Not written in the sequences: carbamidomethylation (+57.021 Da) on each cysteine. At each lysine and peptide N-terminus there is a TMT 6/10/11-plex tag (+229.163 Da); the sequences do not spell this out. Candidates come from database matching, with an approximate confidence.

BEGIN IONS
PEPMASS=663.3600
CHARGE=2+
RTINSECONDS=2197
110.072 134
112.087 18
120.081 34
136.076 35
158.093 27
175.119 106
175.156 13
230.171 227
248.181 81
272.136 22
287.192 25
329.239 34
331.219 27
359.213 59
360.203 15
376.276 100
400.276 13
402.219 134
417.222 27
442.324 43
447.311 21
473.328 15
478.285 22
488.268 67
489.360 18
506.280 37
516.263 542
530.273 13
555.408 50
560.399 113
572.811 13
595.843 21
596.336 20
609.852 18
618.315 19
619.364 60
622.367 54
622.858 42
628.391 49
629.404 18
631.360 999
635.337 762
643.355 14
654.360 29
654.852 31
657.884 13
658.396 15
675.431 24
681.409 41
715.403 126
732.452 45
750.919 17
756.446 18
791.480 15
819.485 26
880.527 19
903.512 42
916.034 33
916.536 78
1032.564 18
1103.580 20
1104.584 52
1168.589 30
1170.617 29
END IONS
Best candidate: EFLLSM(+15.99)ANR
Certainty: good
Alternative assignments: none
Monoisotopic mass: 1324.7012 Da | Mass error: +3.2 ppm | Intensity explained: 39% | Bond coverage: 7 of 8 | Protein match: Peptidyl-prolyl cis-trans isomerase G (Ppig, O55035) | Position in protein: 107-115 | Observed mass: 1324.705 Da
Peaks accounted for: precursor-CH4SO²⁺ at 631.36 | cleaved tag at 230.17 | y1 at 175.12 | b2-H2O at 488.27 | b3 at 619.36 | b1 at 359.21 | b4 at 732.45 | y8-CH4SO at 903.51 | b2 at 506.28 | immonium F at 120.08 | precursor-NH3²⁺ at 654.85 | precursor-H2O²⁺ at 654.36 | a1 at 331.22 | y1-NH3 at 158.09 | b5 at 819.49 | a2 at 478.29 | y2-NH3 at 272.14 | immonium R-NH3 at 112.09 | y3 at 360.20 | y6-CH4SO at 643.36 | y5-CH4SO at 530.27

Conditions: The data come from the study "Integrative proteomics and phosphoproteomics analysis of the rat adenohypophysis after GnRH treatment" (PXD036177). Origin (species): Rattus norvegicus. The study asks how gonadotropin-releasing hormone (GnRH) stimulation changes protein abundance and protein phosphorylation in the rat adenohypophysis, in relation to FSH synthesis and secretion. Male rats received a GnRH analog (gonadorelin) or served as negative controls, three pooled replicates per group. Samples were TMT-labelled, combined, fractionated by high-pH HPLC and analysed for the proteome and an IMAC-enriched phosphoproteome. The sample: material: adenohypophysis; multiplexed conditions: negative control and GnRH (gonadorelin) treated. Protein digestion was performed with trypsin. Acquired on Q Exactive HF with HCD.